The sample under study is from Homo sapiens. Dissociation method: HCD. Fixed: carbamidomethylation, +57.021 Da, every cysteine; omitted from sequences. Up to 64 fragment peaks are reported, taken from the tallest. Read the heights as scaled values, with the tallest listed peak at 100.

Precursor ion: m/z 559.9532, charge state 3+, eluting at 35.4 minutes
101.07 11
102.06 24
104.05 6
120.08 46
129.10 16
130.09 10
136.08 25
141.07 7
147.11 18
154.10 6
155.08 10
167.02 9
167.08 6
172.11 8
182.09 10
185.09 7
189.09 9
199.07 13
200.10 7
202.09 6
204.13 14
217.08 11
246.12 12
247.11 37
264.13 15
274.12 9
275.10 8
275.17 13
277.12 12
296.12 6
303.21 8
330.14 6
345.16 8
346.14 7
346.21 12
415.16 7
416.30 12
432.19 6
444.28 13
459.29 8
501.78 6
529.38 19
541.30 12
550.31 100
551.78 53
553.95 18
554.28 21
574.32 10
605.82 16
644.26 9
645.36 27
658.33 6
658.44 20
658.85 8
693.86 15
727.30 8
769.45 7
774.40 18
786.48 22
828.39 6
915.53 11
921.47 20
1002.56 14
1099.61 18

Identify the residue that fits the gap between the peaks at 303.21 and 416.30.
The spacing of 113.09 matches leucine or isoleucine (L/I), whose residue mass is 113.08.

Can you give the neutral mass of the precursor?
It comes to 1676.838 Da, via (m/z − 1.00728) × 3.

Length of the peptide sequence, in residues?
14 residues in total.

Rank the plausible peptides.
1. QYASEPSEQELLRK, 99%

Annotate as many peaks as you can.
[(550.31, "y9 2+"), (136.08, "Imm-Y"), (102.06, "Imm-E"), (786.48, "y6"), (554.28, "precursor-H2O 3+ 13C"), (529.38, "y4"), (1099.61, "y9"), (553.95, "precursor-H2O 3+"), (147.11, "y1"), (605.82, "y10-H2O 2+"), (129.10, "y1-H2O"), (693.86, "y12 2+"), (264.13, "a2"), (1002.56, "y8"), (199.07, "int(SE-H2O)"), (541.30, "y9-H2O 2+"), (416.30, "y3"), (101.07, "a1"), (217.08, "int(SE)"), (915.53, "y7"), (130.09, "y1-NH3"), (274.12, "b2-H2O"), (189.09, "int(SE-CO)"), (303.21, "y2"), (275.10, "b2-NH3"), (345.16, "b3-H2O"), (769.45, "y6-NH3"), (346.14, "b3-NH3"), (185.09, "int(PS)"), (432.19, "b4-H2O"), (167.08, "int(PS-H2O)"), (501.78, "y8 2+")]

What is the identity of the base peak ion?
m/z 550.31 is y9 2+: the last 9 residues (PSEQELLRK), charge 2+.